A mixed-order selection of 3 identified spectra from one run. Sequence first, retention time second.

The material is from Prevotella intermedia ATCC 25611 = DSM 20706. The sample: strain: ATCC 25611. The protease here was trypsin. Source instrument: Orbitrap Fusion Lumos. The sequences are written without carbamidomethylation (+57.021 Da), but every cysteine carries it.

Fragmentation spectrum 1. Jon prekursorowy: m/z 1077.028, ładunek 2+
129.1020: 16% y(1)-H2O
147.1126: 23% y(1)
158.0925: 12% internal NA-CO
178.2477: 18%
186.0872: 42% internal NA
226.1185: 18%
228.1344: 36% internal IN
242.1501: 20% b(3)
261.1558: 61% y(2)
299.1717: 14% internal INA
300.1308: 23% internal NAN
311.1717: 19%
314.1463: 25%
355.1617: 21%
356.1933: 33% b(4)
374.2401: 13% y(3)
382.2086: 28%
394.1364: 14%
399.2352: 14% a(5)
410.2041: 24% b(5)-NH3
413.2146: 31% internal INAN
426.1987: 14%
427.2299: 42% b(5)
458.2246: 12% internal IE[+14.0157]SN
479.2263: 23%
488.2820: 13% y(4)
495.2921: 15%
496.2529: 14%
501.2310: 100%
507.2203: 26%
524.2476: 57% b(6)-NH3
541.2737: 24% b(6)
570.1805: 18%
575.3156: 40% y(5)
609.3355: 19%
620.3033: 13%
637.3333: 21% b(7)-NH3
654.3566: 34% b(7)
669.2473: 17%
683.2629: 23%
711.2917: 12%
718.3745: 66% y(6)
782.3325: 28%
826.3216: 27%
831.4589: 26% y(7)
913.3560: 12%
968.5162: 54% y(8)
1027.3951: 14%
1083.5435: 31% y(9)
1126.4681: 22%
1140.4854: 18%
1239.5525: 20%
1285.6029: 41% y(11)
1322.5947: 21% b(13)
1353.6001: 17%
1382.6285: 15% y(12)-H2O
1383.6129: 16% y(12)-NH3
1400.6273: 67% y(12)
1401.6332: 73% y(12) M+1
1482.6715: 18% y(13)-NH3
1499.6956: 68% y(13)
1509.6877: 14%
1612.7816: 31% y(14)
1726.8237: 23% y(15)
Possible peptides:
  AGINANLVDSDDHIE[+14.0157]SNINK [0.90]
Retention time: 35.1 min

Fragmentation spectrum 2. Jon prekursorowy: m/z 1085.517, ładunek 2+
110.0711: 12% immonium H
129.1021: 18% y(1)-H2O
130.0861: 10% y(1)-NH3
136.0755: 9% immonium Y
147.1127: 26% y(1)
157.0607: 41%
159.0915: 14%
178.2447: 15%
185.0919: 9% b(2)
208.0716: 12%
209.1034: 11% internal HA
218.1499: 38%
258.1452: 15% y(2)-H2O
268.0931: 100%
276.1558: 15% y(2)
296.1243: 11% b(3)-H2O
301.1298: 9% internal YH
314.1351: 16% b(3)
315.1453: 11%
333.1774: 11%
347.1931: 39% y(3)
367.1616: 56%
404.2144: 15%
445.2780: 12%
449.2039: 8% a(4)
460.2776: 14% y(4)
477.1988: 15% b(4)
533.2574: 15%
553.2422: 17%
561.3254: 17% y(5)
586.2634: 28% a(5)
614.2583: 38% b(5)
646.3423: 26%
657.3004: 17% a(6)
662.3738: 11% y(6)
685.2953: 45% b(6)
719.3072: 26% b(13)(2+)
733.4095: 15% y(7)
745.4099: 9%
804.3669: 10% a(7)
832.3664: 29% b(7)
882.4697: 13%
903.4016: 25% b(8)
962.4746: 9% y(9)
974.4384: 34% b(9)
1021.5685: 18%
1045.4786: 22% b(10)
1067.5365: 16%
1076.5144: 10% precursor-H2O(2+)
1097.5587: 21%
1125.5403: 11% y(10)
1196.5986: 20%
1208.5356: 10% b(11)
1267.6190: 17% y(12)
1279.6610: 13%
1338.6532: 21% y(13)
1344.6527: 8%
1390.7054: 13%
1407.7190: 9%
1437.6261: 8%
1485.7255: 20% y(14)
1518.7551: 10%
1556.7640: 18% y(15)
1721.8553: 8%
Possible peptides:
  PSEYHAFAAAYNDATTIAEK [0.90]
Retention time: 37.8 min

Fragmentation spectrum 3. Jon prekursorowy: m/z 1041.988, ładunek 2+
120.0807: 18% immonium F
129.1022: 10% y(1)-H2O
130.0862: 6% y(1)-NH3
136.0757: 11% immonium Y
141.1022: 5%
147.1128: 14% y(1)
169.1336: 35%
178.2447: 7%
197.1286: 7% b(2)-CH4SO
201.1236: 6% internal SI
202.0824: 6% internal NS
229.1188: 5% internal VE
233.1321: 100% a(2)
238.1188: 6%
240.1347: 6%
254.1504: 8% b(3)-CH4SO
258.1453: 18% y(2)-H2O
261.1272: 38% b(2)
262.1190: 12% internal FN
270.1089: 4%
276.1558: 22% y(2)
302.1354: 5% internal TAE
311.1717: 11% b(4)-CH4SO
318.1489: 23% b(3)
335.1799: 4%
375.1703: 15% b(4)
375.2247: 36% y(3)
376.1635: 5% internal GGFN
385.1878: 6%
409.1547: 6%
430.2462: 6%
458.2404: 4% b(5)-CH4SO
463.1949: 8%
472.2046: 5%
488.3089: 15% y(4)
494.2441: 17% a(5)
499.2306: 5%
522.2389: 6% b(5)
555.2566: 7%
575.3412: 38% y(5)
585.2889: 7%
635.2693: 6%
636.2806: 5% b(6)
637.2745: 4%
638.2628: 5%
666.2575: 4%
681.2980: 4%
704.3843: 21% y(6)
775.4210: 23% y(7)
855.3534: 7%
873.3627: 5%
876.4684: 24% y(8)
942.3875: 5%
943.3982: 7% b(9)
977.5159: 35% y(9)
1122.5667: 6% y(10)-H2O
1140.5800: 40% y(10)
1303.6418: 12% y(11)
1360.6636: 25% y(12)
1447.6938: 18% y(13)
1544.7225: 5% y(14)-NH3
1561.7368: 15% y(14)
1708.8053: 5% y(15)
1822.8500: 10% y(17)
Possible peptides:
  M[+15.9949]IGGFNSGYYTTAESIVEK [0.99]
Retention time: 42.9 min